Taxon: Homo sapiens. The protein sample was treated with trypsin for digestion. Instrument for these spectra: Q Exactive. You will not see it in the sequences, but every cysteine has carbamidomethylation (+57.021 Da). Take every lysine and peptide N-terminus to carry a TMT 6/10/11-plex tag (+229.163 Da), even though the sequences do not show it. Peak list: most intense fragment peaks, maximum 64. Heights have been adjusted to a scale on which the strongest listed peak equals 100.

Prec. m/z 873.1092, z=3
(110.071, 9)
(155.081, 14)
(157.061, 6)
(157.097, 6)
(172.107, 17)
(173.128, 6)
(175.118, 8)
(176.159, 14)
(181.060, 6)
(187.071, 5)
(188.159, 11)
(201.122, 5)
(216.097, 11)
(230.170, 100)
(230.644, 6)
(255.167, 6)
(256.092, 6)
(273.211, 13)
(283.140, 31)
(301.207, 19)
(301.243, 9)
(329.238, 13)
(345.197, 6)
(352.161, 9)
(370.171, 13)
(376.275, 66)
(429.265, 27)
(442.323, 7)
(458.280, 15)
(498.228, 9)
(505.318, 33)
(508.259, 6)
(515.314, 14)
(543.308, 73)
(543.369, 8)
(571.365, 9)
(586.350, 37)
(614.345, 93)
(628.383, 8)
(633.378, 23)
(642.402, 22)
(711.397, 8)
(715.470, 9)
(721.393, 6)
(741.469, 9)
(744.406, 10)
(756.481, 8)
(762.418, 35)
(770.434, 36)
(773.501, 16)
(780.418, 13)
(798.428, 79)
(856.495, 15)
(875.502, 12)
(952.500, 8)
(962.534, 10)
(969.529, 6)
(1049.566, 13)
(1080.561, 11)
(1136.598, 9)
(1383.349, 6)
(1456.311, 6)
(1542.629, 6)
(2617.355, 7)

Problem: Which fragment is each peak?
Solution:
- y_1, 376.275
- y_2, 505.318
- y_3, 633.378
- y_4, 762.418
- y_5, 875.502
- y_6, 962.534
- y_7, 1049.566
- y_8, 1136.598
- b_1, 301.207
- b_2, 429.265
- b_3, 543.308
- b_4, 614.345
- b_5, 711.397
- b_6, 798.428
- b_8, 952.500
- b_9, 1080.561
- y_4-H2O, 744.406
- b_6-H2O, 780.418
- a_1, 273.211
- a_3, 515.314
- a_4, 586.350
- a_6, 770.434
- internal-PG, 155.081
- internal-SL-CO, 173.128
- internal-AD, 187.071
- internal-SL, 201.122
- internal-QS, 216.097
- internal-NAP, 283.140
- internal-NAPS, 370.171
- internal-PGQSQ, 498.228
- tag ion, 230.170

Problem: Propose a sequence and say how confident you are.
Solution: AQNAPSPGQSQADSSSLEQEK (firm, 99%)

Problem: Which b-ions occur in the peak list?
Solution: b1, b2, b3, b4, b5, b6, b8 and b9.